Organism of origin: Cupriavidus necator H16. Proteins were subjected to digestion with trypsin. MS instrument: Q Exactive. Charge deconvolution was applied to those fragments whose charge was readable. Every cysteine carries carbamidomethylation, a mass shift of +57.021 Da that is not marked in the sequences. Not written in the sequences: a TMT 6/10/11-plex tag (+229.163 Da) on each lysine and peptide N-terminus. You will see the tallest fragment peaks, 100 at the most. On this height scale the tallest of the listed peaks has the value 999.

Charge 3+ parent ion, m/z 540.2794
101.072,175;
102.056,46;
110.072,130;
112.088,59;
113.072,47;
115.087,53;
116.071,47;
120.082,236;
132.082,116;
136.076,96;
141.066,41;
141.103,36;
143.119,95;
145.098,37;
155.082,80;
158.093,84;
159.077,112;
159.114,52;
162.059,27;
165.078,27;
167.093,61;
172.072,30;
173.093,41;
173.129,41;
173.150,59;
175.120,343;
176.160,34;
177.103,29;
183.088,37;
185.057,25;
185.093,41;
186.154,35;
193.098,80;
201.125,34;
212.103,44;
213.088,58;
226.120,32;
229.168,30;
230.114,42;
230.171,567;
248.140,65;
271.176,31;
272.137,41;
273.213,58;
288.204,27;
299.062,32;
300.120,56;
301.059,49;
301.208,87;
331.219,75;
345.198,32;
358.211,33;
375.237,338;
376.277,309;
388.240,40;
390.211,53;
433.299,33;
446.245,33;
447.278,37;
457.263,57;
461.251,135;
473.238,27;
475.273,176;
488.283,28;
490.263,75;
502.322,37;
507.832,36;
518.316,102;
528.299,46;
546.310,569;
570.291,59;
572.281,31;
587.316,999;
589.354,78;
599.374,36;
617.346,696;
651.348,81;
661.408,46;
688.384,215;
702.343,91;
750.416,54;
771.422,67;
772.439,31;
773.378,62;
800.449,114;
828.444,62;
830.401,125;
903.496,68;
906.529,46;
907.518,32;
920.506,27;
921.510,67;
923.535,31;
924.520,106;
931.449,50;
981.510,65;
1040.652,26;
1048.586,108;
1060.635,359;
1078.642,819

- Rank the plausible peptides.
  1) ASSAAATGADPDSLR 0.99

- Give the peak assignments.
  175.120 y(1), 288.204 y(2), 375.237 y(3), 490.263 y(4), 587.316 y(5), 702.343 y(6), 773.378 y(7), 830.401 y(8), 931.449 y(9), 301.208 b(1), 388.240 b(2), 475.273 b(3), 546.310 b(4), 617.346 b(5), 688.384 b(6), 158.093 y(1)-NH3, 271.176 y(2)-NH3, 358.211 y(3)-NH3, 473.238 y(4)-NH3, 570.291 y(5)-NH3, 457.263 b(3)-H2O, 528.299 b(4)-H2O, 771.422 b(7)-H2O, 828.444 b(8)-H2O, 273.213 a(1), 447.278 a(3), 518.316 a(4), 589.354 a(5), 141.066 internal SA-H2O, 145.098 internal AT-CO, 155.082 internal AT-H2O, 159.077 internal SA, 173.093 internal AT, 173.129 internal SL-CO, 185.093 internal DP-CO, 201.125 internal SL, 212.103 internal SAA-H2O, 213.088 internal DP, 230.114 internal SAA, 300.120 internal PDS, 112.088 immonium R-NH3, 230.171 tag ion

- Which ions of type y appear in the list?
  y1, y2, y3, y4, y5, y6, y7, y8 and y9.

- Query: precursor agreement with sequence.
  Theory gives m/z 540.2793; the error is then +0.2 ppm.

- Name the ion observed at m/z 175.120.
  At m/z 175.120 the ion is y(1), which denotes the last residue (R), charge 1+.